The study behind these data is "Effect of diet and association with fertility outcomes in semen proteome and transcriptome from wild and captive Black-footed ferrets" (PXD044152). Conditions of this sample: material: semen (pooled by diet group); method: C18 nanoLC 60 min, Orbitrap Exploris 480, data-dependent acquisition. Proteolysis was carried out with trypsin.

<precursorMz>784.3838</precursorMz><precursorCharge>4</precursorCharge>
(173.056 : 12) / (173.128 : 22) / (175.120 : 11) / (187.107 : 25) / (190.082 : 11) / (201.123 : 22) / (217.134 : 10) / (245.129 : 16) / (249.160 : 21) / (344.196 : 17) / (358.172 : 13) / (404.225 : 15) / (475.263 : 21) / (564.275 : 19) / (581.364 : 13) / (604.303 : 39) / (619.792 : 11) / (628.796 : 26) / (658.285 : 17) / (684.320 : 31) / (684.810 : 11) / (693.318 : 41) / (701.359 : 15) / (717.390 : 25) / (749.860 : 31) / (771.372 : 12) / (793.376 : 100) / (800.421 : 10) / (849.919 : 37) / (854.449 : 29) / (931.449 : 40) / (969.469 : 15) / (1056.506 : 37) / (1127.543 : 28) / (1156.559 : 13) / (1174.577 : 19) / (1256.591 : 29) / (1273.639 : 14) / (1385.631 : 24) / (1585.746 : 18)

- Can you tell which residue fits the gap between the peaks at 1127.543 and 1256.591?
  The residue mass of glutamate (E) is 129.043, which matches the gap of 129.048.

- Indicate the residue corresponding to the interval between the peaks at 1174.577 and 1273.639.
  A residue mass of 99.068, that of valine (V), matches the observed gap of 99.062.

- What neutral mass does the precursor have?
  Using (m/z − 1.00728) × 4, the mass is 3133.506 Da.

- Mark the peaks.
  175.120 [y1+]; 404.225 [y4+]; 475.263 [y5+]; 604.303 [y6+]; 717.390 [y7+]; 854.449 [y8+]; 969.469 [y9+]; 1056.506 [y10+]; 1127.543 [y11+]; 564.275 [y11++]; 1256.591 [y12+]; 628.796 [y12++]; 1385.631 [y13+]; 693.318 [y13++]; 749.860 [y14++]; 1585.746 [y15+]; 793.376 [y15++]; 849.919 [y16++]; 931.449 [y17++]; 187.107 [b2+]; 358.172 [b4+]; 701.359 [b7+]; 1174.577 [b12+]; 1273.639 [b13+]; 619.792 [y12-H2O++]; 684.810 [y13-NH3++]; 1156.559 [b12-H2O+]; 173.128 [internal LS-CO]; 201.123 [internal LS]; 217.134 [internal PF-CO]; 245.129 [internal PF]; 344.196 [internal PFV]

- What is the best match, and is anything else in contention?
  {"SVGNPFVVESTGVYLSLEEASDHIEAGATR": "99%"}

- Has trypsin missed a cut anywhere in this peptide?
  None present.

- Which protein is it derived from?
  Glyceraldehyde-3-phosphate dehydrogenase, testis-specific (GAPDHS, M3Y5V4, Mustela putorius), residues 198 to 227.

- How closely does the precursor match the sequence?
  Calculated m/z: 784.3874; error: -4.6 ppm.